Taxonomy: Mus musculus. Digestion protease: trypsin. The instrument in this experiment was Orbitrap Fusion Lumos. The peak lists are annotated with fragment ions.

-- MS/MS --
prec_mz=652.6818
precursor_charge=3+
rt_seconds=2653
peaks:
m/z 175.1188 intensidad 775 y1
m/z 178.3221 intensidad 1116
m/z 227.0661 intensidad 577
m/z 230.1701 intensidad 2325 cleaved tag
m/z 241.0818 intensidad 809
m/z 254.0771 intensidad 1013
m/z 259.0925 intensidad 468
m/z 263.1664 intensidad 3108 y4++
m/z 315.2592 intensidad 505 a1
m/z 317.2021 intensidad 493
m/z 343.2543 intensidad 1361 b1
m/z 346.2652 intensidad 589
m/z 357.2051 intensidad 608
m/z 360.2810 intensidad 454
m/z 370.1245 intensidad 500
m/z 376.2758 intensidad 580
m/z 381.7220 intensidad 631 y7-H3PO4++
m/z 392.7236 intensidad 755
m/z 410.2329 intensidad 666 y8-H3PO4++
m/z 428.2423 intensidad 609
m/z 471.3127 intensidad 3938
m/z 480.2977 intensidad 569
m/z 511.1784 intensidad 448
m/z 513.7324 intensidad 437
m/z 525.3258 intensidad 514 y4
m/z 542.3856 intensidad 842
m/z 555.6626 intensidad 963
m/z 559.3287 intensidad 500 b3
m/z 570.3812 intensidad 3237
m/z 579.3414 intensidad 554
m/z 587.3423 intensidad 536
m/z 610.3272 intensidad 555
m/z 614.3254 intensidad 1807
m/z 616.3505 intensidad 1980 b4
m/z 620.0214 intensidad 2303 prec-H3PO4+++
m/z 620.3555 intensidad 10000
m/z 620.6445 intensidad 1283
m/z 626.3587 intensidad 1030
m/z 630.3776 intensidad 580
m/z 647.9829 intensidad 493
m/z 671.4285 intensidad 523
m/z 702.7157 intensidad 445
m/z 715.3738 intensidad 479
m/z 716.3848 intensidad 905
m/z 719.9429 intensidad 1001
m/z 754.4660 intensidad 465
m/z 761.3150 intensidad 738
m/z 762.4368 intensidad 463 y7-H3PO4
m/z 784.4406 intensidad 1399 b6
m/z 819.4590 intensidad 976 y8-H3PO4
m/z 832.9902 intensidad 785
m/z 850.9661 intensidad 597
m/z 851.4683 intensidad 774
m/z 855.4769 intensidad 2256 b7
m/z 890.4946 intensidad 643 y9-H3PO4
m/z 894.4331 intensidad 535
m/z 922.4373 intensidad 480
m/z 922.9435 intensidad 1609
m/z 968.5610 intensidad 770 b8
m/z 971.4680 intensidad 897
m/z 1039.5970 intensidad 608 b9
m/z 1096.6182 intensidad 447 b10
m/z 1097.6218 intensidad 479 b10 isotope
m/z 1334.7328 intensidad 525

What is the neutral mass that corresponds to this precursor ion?
It is 1955.024 Da, since (m/z − 1.00728) × 3 gives that value.

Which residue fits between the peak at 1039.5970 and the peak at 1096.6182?
The residue matching the gap of 57.0212 is glycine (G), residue mass 57.0215.

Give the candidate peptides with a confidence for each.
(tmt)-LSEGPAALAGPAS(ph)PPRR
Chance of being right: 99%

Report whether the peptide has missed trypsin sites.
The peptide has 1, after R16.

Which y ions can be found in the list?
y1 and y4.

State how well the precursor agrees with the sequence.
theoretical_mz=652.6804; error=+2.2 ppm.